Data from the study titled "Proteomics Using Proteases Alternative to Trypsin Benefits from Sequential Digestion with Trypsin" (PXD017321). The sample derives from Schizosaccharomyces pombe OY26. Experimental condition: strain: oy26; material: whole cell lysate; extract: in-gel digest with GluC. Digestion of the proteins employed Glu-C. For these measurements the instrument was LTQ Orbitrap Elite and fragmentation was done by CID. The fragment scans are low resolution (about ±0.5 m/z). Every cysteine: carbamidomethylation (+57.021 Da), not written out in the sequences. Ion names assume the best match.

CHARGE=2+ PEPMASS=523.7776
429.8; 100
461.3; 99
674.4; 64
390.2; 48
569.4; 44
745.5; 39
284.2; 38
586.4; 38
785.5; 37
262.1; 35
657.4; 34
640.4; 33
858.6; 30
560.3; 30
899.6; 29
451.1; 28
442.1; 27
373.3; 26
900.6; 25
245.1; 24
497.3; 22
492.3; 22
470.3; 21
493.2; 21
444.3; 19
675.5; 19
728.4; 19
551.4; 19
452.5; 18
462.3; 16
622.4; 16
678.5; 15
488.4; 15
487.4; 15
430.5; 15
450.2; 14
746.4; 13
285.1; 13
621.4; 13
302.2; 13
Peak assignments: y2 +NE (262.1) | y3 +K (390.2) | y4 +A (461.3) | y5 +V (560.3) | y6 +N (674.4) | y7 +A (745.5) | y8 +L (858.6) | y8^2 (429.8) | b3 +STL (302.2) | b4 +A (373.3) | b5 +N (487.4) | b6 +V (586.4) | b7 +A (657.4) | b8 +K (785.5) | b9 +N (899.6) | y2-NH3 (245.1) | y4-NH3 (444.3) | y7-NH3 (728.4) | b3-H2O (284.2) | b5-NH3 (470.3) | b7-NH3 (640.4) | y4+i (462.3) | y6+i (675.5) | y7+i (746.4)
Peptide call: STLANVAKNE
Estimated confidence: high
PTMs: none | Calculated monoisotopic mass: 1045.5404 Da | Error: +0.2 ppm | Share of listed intensity explained: 72% | Cleavages seen: 8 of 9 | Protein: Thioredoxin domain-containing protein C21C3.12c (SPBC21C3.12c, Q9P7L1) | Position in protein: 11-20 | Organism: Schizosaccharomyces pombe | Precursor neutral mass: 1045.541 Da